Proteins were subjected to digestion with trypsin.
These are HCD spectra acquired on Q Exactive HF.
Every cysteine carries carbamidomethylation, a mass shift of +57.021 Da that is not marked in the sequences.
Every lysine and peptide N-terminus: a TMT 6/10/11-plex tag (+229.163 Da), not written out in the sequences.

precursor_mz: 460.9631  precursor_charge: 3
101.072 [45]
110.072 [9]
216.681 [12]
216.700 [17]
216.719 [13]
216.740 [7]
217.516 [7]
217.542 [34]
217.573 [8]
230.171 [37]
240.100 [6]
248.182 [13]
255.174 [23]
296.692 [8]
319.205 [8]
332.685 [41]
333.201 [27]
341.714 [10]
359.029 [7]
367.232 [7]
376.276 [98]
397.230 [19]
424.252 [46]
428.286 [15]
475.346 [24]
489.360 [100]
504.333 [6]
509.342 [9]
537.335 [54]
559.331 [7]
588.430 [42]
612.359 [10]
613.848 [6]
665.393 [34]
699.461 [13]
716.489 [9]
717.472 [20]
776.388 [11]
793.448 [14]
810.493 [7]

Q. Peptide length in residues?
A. 8 amino acid residues.

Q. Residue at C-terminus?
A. Lysine, written K.

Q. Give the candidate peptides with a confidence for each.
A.
#1 HGIQQVLK - 99%

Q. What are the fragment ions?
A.
ion	m/z
y1	376.28
y2	489.36
y3	588.43
y4	716.49
b1	367.23
b2	424.25
b3	537.34
b4	665.39
b4++	333.20
b5	793.45
b5++	397.23
y4-NH3	699.46
a3	509.34
Q immonium	101.07
H immonium	110.07
cleaved tag	230.17